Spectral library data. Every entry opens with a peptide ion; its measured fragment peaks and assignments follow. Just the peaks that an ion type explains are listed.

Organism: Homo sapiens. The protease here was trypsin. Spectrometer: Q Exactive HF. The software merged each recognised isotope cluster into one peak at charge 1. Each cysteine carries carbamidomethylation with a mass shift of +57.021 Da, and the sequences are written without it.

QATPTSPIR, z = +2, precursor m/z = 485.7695
#1 101.071 [3] a1
#2 155.081 [8] internal-AT-H2O
#3 171.113 [12] internal-TP-CO
#4 172.108 [8] a2
#5 173.092 [3] internal-AT
#6 175.119 [15] y1
#7 181.097 [3] internal-TP-H2O
#8 182.092 [16] b2-H2O
#9 183.076 [5] b2-NH3
#10 199.108 [13] internal-TP
#11 200.103 [11] b2
#12 283.140 [11] b3-H2O
#13 284.124 [8] b3-NH3
#14 288.203 [6] y2
#15 300.155 [2] internal-TPT
#16 301.150 [6] b3
#17 368.229 [2] y3-NH3
#18 385.255 [13] y3
#19 386.220 [2] y7(2+)
#20 472.287 [11] y4
#21 573.336 [14] y5
#22 652.376 [2] y6-H2O
#23 653.360 [3] y6-NH3
#24 670.388 [100] y6
#25 683.337 [1] b7
#26 753.420 [6] y7-H2O
#27 771.435 [29] y7
#28 842.471 [4] y8
#29 970.530 [17] p
Confidence: very strong